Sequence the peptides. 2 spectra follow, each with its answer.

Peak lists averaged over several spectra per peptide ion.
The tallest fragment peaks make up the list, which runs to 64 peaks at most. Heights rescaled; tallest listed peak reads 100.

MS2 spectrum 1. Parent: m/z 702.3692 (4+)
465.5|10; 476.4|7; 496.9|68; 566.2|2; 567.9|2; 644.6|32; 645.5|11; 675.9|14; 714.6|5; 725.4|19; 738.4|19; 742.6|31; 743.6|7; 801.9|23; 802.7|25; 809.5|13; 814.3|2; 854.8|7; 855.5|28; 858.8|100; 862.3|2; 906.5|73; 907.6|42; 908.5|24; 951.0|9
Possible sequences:
1. [TMT6plex]-HIEDMHVLITTPFHPAYVTAER	good, 90%
Monoisotopic mass: 2805.4475 Da | Bonds covered: 10 of 21 | Residues whose order the peaks leave open: I2-M5, I9-T11, P12-H14, Y17-V18, T19-R22
Peak labels:
- y4, 476.4
- y6, 738.4
- y7, 809.5
- y8, 906.5
- y11²⁺, 644.6
- y14²⁺, 801.9
- y15²⁺, 858.8
- y21³⁺, 814.3
- b5, 855.5
- b6²⁺, 496.9
- b14²⁺, 951.0
- y8 13C, 907.6

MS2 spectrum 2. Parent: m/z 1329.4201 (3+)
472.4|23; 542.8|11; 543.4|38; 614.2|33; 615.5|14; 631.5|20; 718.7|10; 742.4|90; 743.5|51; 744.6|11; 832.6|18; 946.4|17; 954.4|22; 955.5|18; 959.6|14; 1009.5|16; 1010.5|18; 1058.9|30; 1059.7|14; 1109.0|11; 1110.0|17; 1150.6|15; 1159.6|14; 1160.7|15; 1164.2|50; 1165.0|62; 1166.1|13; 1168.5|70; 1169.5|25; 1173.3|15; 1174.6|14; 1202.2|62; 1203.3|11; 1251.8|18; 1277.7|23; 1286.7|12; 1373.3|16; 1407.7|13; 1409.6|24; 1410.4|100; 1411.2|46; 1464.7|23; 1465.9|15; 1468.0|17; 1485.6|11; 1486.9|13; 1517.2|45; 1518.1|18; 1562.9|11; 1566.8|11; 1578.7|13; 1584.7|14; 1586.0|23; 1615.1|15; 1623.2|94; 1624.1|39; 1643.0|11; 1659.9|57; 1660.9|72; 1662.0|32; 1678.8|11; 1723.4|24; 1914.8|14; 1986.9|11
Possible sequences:
1. [TMT6plex]-ELAAQPDVDGFLVGGASLK[TMT6plex]PEFIDIINAATVK[TMT6plex]	firm, 99%
Monoisotopic mass: 3985.2385 Da | Bonds covered: 17 of 31 | Residues whose order the peaks leave open: E1-L2, P6-D7, V8-D9, G10-L12, G15-A16, S17-K19, N27-K32
Peak labels:
- y6, 832.6
- y8, 1058.9
- y10, 1286.7
- y12, 1562.9
- y13, 1659.9
- y16²⁺, 1109.0
- y18²⁺, 1173.3
- y19²⁺, 1202.2
- y23²⁺, 1409.6
- y25²⁺, 1517.2
- y27²⁺, 1623.2
- b2, 472.4
- b3, 543.4
- b4, 614.2
- b5, 742.4
- b7, 954.4
- b9, 1168.5
- b12, 1485.6
- b13, 1584.7
- b19²⁺, 1164.2
- b21²⁺, 1277.7
- b23²⁺, 1407.7
- b24²⁺, 1464.7
- b9-H2O, 1150.6
- b13-H2O, 1566.8
- b5 13C, 743.5
- y8 13C, 1059.7
- b9 13C, 1169.5
- y13 13C, 1660.9

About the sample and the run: This one is from Zea mays. MS2 fragmentation method: CID. Fragment m/z values are accurate only to about 0.5.